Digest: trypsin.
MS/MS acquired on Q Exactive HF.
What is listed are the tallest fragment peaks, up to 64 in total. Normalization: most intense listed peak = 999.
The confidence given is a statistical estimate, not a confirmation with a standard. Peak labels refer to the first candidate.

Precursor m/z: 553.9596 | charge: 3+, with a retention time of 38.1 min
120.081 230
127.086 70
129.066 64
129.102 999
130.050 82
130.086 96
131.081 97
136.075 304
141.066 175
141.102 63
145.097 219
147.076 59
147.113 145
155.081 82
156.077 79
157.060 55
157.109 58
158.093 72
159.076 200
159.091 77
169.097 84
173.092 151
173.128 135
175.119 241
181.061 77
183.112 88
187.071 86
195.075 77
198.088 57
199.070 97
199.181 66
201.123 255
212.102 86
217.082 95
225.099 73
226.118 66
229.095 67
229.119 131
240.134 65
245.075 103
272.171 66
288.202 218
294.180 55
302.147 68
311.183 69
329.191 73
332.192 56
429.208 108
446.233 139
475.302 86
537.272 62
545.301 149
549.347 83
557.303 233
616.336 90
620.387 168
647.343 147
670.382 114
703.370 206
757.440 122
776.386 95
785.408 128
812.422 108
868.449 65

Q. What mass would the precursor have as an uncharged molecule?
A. Computed: 1658.857 Da. Method: (m/z − 1.00728) × 3.

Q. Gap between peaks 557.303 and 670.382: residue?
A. gap=113.079; residue=leucine or isoleucine (L/I); residue mass=113.084

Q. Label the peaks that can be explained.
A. y1-H2O (129.102), y1-NH3 (130.086), y1 (147.113), b2-NH3 (169.097), y2-NH3 (201.123), b3-NH3 (226.118), y3 (332.192), y4-NH3 (429.208), y4 (446.233), y5 (545.301), b7 (557.303), y6 (616.336), b8 (670.382), y7 (703.370), b9 (785.408), b10-H2O (868.449)

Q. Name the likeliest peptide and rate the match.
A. {"KGGVSGALDTASAVNNAK": 0.99}

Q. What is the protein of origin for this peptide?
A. Uncharacterized protein (ALT_2405, A0AAN4PE96, Aspergillus lentulus), residues 48 to 65; number of other genes with the same peptide: 1.

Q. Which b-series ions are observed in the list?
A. b7, b8 and b9.